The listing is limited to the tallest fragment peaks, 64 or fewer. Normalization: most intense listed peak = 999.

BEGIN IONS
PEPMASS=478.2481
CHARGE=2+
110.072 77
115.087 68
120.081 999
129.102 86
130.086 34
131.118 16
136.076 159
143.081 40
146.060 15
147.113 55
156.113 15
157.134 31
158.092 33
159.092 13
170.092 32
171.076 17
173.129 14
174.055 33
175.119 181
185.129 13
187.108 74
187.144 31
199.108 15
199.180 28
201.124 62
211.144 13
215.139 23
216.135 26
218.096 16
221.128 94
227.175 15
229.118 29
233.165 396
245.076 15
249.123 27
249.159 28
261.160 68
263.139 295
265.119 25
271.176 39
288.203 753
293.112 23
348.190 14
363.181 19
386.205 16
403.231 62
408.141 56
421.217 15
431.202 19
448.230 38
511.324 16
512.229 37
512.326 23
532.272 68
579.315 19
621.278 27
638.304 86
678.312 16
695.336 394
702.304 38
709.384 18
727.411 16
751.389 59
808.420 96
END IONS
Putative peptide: FLYEDIR
Confidence: 99%
Other contenders: n/a
Formula: C45H66N10O13
Calculated monoisotopic mass: 954.4811 Da
Share of listed intensity explained: 67%
Backbone bonds with an ion: 6 of 6
Precursor neutral mass: 954.482 Da
Peaks accounted for: imm. F 120.08, imm. Y 136.08, y1-NH3+ 158.09, y1+ 175.12, internal DI-CO 201.12, internal DI 229.12, a2+ 233.17, internal ED 245.08, b2+ 261.16, internal YE-CO 265.12, y2-NH3+ 271.18, y2+ 288.20, internal YE 293.11, y3-NH3+ 386.21, y3+ 403.23, internal YED 408.14, y4+ 532.27, y5-NH3+ 678.31, y5+ 695.34, y6+ 808.42

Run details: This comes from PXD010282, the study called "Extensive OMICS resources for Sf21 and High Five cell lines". The study covers Spodoptera frugiperda and Trichoplusia ni. Recorded for this sample: strain: Sf21; material: cells; extract: tryptic peptides, high pH reversed-phase prefractionated; method: MaxQuant Andromeda peak list, HCD FTMS. The peptides result from digestion with trypsin. Note that fragments of known charge are reported as if singly charged.